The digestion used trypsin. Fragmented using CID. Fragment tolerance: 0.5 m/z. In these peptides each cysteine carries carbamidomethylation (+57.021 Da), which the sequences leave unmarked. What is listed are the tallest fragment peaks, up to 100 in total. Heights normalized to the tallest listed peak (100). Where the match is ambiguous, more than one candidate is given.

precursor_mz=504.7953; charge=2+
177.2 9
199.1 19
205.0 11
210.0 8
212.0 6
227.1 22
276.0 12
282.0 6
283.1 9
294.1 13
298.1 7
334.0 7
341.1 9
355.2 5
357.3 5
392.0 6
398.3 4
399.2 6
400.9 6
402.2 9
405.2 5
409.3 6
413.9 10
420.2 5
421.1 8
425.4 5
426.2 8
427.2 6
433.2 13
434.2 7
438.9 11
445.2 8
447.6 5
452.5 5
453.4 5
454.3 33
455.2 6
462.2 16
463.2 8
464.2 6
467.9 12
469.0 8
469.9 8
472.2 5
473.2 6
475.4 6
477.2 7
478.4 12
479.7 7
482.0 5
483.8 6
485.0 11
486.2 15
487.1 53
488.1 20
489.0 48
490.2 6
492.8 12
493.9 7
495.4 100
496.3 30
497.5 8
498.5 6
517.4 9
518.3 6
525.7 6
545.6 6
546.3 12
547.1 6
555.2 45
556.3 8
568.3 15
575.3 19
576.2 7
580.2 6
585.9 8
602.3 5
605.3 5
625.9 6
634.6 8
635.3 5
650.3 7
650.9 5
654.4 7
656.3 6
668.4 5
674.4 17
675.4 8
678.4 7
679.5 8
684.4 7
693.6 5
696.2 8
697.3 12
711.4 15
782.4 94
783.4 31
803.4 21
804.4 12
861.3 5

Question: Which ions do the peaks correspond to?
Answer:
a2+	199.1
b2+	227.1
b3+	298.1
y4+	341.1
b4+	355.2
y5+ or b5+	454.3
parent-H2O++	495.4
y6+	555.2
y6+ M+1	556.3
y7+	654.4
b7+	668.4
y8+	711.4
y9+	782.4
y9+ M+1	783.4

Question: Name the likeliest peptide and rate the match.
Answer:
  LLAGVTIAHGG (99%)

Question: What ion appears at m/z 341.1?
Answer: The identity of the m/z 341.1 peak is y4+: the last 4 residues (AHGG), charge 1+.

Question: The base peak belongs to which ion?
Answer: Assignment for m/z 495.4: parent-H2O++, i.e. the whole peptide after loss of water.